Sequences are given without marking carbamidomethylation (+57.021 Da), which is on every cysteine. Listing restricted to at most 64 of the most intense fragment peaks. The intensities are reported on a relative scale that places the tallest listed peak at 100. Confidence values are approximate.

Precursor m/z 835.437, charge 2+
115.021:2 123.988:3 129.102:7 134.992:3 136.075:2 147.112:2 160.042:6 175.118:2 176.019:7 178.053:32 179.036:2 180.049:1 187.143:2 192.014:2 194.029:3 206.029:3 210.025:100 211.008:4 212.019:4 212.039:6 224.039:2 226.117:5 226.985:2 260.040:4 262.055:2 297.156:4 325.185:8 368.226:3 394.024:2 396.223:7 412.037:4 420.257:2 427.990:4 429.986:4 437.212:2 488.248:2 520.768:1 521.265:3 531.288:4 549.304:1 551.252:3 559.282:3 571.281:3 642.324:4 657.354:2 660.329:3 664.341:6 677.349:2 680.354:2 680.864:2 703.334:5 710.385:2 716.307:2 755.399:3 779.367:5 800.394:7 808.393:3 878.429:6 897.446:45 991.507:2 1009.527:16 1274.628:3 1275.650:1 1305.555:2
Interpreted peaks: [(703.334, "y6+"), (800.394, "y7+"), (897.446, "y8+"), (1274.628, "y11+"), (297.156, "b3+"), (396.223, "b4+"), (559.282, "b5+"), (660.329, "b6+"), (642.324, "b6-H2O+"), (755.399, "b7-H2O+"), (368.226, "a4+"), (531.288, "a5+"), (325.185, "internal PQV"), (420.257, "internal PPPK"), (488.248, "internal PQVY"), (549.304, "internal PPPKE"), (136.075, "imm(Y)")]
Peptide: APQVYTIPPPKEQMA, probability 0.99
Modifications: none
Matched intensity: 28%
Bond coverage: 7 of 14
Neutral mass: 1668.859 Da
Specificity: one end was not made by the enzyme

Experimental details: Species listed for the study: Homo sapiens and Mus musculus. Digestion of the proteins employed trypsin. What were the spectra measured on? Q Exactive.